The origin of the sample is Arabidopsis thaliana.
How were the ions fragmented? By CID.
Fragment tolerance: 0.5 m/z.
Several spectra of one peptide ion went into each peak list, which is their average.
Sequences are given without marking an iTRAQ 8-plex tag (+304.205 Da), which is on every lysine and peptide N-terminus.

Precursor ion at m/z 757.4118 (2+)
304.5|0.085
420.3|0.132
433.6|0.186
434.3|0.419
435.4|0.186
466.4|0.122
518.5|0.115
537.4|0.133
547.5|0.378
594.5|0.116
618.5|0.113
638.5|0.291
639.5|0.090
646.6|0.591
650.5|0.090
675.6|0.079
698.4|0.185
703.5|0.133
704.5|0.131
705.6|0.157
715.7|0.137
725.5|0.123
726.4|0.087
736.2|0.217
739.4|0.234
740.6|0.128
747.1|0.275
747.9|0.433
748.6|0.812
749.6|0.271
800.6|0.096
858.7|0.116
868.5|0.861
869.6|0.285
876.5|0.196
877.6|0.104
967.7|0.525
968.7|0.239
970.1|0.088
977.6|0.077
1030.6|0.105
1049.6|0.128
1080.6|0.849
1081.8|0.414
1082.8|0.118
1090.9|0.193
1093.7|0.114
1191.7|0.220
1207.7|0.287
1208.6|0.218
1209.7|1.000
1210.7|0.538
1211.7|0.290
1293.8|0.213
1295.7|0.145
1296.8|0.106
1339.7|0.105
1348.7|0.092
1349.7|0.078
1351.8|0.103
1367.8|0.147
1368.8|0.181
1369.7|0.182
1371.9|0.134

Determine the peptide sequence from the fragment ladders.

Precursor m/z = 757.4118, charge = 2+, neutral mass = 1512.809 Da.

From a start of water plus a proton (19.018), the y ions read from the C-terminal end:
y 466.4: +447.4 = a gap, not read here
y 537.4: +71.0 = A
y 638.5: +101.1 = T
y 868.5: +230.0 = a mass that would fit D + D, or E + T, or M + V
y 967.7: +99.2 = V
y 1080.6: +112.9 = L/I
Last y ion to MH+: 433.2 = E with the terminal +304.21

b-ion ladder, read starting at the N-terminus, from a single proton (1.007):
b1 434.3: +433.3 = E with the terminal +304.21
b2 547.5: +113.2 = L/I
b3 646.6: +99.1 = V
b5 876.5: +229.9 = a mass that would fit D + D, or E + T, or M + V
b6 977.6: +101.1 = T
b 1339.7: +362.1 = a gap, not read here
From the last b ion to the whole peptide (MH+ - H2O): 156.1 = R

Across the two ladders, b 1339.7 to the complement of y 466.4: 291.3 = a mass that would fit Q + Y

That gives ELV{229.9}TA{291.3}R; these steps do not settle the rest. L is written for L/I.

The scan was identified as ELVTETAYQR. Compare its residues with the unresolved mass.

TE weighs 230.090, for the gap of 229.9.
YQ weighs 291.122, for the gap of 291.3.
Peptide mass: 1512.809 Da (calculated).

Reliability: 99%
Peaks accounted for: 434.3 -> b1+ | 466.4 -> y3+ | 537.4 -> y4+ | 547.5 -> b2+ | 618.5 -> a3+ | 638.5 -> y5+ | 639.5 -> y5+ M+1 | 646.6 -> b3+ | 748.6 -> p-H2O++ | 858.7 -> b5-H2O+ | 868.5 -> y7+ | 869.6 -> y7+ M+1 | 876.5 -> b5+ | 877.6 -> b5+ M+1 | 967.7 -> y8+ | 968.7 -> y8+ M+1 | 977.6 -> b6+ | 1030.6 -> b7-H2O+ | 1080.6 -> y9+ | 1081.8 -> y9+ M+1 | 1339.7 -> b9+